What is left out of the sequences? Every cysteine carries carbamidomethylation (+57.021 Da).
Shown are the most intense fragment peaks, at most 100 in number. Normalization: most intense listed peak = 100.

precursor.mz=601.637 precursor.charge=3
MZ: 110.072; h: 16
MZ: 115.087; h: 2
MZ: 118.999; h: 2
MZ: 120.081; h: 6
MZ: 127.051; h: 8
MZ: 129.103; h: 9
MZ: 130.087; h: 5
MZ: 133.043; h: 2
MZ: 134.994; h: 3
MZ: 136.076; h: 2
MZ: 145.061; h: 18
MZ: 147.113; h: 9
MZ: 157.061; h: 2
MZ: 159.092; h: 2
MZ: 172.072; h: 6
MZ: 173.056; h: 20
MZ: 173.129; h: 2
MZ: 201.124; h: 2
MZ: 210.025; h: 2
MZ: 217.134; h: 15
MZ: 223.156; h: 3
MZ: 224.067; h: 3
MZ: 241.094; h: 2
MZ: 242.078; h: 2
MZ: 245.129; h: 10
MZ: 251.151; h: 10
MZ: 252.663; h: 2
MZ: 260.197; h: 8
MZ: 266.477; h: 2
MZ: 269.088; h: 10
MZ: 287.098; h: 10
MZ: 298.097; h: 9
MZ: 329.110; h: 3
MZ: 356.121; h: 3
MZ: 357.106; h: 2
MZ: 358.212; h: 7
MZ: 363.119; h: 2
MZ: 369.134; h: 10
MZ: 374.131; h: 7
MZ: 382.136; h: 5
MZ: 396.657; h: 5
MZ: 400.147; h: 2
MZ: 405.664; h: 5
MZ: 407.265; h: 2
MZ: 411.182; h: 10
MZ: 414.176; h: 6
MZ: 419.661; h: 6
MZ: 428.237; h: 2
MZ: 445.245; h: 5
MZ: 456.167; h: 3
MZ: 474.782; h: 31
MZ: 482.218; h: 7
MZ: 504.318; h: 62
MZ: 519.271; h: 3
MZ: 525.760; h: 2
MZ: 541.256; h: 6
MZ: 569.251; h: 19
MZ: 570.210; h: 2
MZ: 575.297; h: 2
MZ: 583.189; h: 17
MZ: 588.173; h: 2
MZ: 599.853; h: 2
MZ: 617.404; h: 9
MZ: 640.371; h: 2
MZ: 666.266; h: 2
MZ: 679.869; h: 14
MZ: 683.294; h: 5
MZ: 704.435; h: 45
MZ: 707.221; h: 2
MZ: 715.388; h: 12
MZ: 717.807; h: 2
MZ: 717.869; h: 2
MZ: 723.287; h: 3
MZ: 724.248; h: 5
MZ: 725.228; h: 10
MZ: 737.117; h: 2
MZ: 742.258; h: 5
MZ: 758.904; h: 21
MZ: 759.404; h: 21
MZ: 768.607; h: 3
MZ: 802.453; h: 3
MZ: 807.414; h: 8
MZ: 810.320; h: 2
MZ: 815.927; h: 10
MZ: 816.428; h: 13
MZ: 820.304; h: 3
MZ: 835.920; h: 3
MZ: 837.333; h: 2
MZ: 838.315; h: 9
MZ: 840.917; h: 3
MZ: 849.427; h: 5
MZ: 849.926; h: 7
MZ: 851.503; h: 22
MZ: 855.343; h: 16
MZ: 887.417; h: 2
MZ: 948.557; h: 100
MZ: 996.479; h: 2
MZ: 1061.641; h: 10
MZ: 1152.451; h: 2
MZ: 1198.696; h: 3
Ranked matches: {"DGNSACHLPFSLPFLK": "99%"}
Elemental formula: C82H123N21O23S; Calculated mass: 1801.8821 Da; Share of listed intensity explained: 81%; Species: Homo sapiens; Precursor neutral mass: 1801.889 Da; Order not fixed by the main ion series: D1-G2
Assignments: 147.113 y1, 260.197 y2, 407.265 y3, 504.318 y4, 252.663 y4(2+), 617.404 y5, 704.435 y6, 851.503 y7, 948.557 y8, 474.782 y8(2+), 1061.641 y9, 1198.696 y10, 599.853 y10(2+), 679.869 y11(2+), 715.388 y12(2+), 758.904 y13(2+), 815.927 y14(2+), 173.056 b2, 287.098 b3, 374.131 b4, 742.258 b7, 855.343 b8, 129.103 y1-H2O, 130.087 y1-NH3, 807.414 y14-NH3(2+), 835.920 y15-NH3(2+), 269.088 b3-H2O, 356.121 b4-H2O, 357.106 b4-NH3, 588.173 b6-NH3, 724.248 b7-H2O, 725.228 b7-NH3, 363.119 b7-NH3(2+), 837.333 b8-H2O, 838.315 b8-NH3, 419.661 b8-NH3(2+), 145.061 a2, 172.072 int. GN, 173.129 int. SL-CO, 201.124 int. SL, 217.134 int. PF-CO, 223.156 int. HL-CO, 245.129 int. PF, 251.151 int. HL, 298.097 int. CH, 358.212 int. LPF, 369.134 int. ACH, 411.182 int. CHL, 445.245 int. LPFS, 456.167 int. SACH, 482.218 int. ACHL, 110.072 imm. H, 120.081 imm. F, 133.043 imm. C(cam), 759.404 y13(2+) iso1, 816.428 y14(2+) iso1

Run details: Sampled organism(s): Homo sapiens. Recorded for this sample: strain: U2OS; material: cells; method: Q Exactive HF; fraction: F6. Enzyme used for proteolysis: trypsin. Which fragmentation method? HCD.